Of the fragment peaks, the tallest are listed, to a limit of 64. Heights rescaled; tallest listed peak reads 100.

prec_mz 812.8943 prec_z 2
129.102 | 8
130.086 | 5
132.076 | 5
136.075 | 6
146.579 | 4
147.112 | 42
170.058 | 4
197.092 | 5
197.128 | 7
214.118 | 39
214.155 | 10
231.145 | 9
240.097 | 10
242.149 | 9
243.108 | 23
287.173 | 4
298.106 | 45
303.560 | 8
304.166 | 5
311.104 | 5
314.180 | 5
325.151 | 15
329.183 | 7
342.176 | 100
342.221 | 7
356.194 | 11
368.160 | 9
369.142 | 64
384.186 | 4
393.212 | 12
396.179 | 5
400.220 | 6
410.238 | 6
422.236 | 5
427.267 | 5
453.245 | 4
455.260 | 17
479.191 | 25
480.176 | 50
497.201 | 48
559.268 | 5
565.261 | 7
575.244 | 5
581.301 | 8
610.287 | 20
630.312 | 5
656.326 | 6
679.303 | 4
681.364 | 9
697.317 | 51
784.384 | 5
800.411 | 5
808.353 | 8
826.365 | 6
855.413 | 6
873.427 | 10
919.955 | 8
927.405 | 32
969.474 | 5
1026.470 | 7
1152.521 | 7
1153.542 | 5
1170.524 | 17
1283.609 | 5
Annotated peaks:
* 147.112 = y1 +K
* 298.106 = y2 +C[Trioxidation]
* 369.142 = y3 +A
* 497.201 = y4 +Q
* 610.287 = y5 +I
* 697.317 = y6 +S
* 826.365 = y7 +E
* 927.405 = y8 +T
* 1026.470 = y9 +V
* 1170.524 = y11 +GS
* 1283.609 = y12 +I
* 214.118 = b2 +VN
* 342.176 = b3 +Q
* 455.260 = b4 +I
* 129.102 = y1-18
* 130.086 = y1-17
* 479.191 = y4-18
* 480.176 = y4-17
* 679.303 = y6-18
* 808.353 = y7-18
* 1152.521 = y11-18
* 197.092 = b2-17
* 325.151 = b3-17
* 581.301 = b6-18
* 314.180 = a3
* 427.267 = a4
* 214.155 = internal QI-28
* 242.149 = internal QI
* 243.108 = internal NQ
* 329.183 = internal SIQ
* 356.194 = internal NQI
* 400.220 = internal SIQA
Leading candidate: VNQIGSVTESIQAC[Trioxidation]K
Confidence: about even, 45%
Alternative assignments: VNQIGSVTESLQAC[Trioxidation]K (about even, 45%)

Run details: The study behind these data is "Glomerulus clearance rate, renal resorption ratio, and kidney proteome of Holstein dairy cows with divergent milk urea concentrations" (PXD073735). The sample was prepared from Bos taurus. The sample: strain: German Holstein; material: kidney cortex and medulla; medium: total mixed ration, 15% crude protein. Peptides were generated by digestion with trypsin. The data come from Q Exactive HF.